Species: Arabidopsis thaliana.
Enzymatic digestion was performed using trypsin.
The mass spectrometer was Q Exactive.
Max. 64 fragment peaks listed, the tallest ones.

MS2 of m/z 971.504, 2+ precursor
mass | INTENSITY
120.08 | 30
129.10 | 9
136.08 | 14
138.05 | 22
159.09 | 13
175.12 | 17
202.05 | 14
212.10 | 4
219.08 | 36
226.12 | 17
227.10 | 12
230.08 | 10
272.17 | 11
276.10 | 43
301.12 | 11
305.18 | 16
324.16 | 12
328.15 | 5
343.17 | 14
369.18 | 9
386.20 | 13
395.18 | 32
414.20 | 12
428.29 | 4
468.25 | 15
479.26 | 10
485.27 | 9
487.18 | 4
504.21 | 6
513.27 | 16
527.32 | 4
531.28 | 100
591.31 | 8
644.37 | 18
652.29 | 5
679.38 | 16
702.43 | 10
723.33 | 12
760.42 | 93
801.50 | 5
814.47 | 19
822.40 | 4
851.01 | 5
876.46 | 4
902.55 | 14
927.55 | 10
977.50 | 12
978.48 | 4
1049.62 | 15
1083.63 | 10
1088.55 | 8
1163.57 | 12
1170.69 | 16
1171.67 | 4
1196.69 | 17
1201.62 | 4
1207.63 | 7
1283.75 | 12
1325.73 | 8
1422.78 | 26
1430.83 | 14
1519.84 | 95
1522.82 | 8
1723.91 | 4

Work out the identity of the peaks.
175.12 (y1 +R); 272.17 (y2 +P); 801.50 (y7); 902.55 (y8 +T); 1049.62 (y9 +F); 1196.69 (y10 +F); 1325.73 (y11 +E); 1422.78 (y12 +P); 1519.84 (y13 +P); 760.42 (y13 2+); 219.08 (b2 +AM[Oxidation]); 276.10 (b3 +G); 212.10 (b3-CH4SO); 227.10 (int(PE)); 324.16 (int(PPE)); 120.08 (imm(F))

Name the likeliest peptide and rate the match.
AM[Oxidation]GFPPEFFTVLFAVPR
How sure: near certain
Not ruled out: nothing close

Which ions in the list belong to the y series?
y1, y2, y7, y8, y9, y10, y11, y12 and y13.